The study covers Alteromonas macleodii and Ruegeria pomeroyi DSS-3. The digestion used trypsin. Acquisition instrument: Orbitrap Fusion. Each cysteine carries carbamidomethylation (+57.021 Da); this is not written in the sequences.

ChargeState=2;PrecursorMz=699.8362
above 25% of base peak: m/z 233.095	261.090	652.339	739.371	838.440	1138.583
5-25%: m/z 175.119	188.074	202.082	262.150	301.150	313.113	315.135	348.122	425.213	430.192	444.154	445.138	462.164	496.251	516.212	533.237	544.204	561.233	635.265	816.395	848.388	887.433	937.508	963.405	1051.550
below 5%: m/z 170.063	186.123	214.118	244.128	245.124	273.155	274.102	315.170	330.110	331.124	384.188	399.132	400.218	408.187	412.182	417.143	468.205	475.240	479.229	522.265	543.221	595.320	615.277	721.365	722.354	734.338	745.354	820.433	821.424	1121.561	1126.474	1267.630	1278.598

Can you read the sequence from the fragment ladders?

Precursor m/z 699.8362 at 2+ works out to 1397.658 Da neutral mass.

Start at 19.018 (water plus a proton) and follow the y series from the C-terminus:
y1 175.119: +156.101 = R
y2 262.150: +87.031 = S
y3 425.213: +163.063 = Y
y4 496.251: +71.038 = A
y5 595.320: +99.069 = V
y6 652.339: +57.019 = G
y7 739.371: +87.032 = S
y8 838.440: +99.069 = V
y9 937.508: +99.068 = V
y10 1051.550: +114.042 = N
y11 1138.583: +87.033 = S
y12 1267.630: +129.047 = E
The gap from the last y ion to the whole peptide (MH+) is 131.04, which corresponds to M

Series: b; read from: N-terminus; start: a proton (1.007):
b2 261.090: +260.083 = tentatively E + M, order unknown
b3 348.122: +87.032 = S
b4 462.164: +114.042 = N
b5 561.233: +99.069 = V

The sequence assigned to this spectrum is MESNVVSGVAYSR, and its computed mass is 1397.661 Da.

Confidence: high
Assignments:
y1 +R 175.119
y2 +S 262.150
y3 +Y 425.213
y4 +A 496.251
y5 +V 595.320
y6 +G 652.339
y7 +S 739.371
y8 +V 838.440
y9 +V 937.508
y10 +N 1051.550
y11 +S 1138.583
y12 +E 1267.630
b2 +ME 261.090
b3 +S 348.122
b4 +N 462.164
b5 +V 561.233
y2-NH3 245.124
y3-NH3 408.187
y7-H2O 721.365
y8-H2O 820.433
y11-NH3 1121.561
b3-H2O 330.110
b4-H2O 444.154
b4-NH3 445.138
b5-H2O 543.221
b5-NH3 544.204
a2 233.095
a5 533.237
int. NV-CO 186.123
int. SN 202.082
int. NV 214.118
int. VSG 244.128
int. SNV 301.150
int. ESN-H2O 313.113
int. ESN 331.124
int. SNVV 400.218
int. ESNV 430.192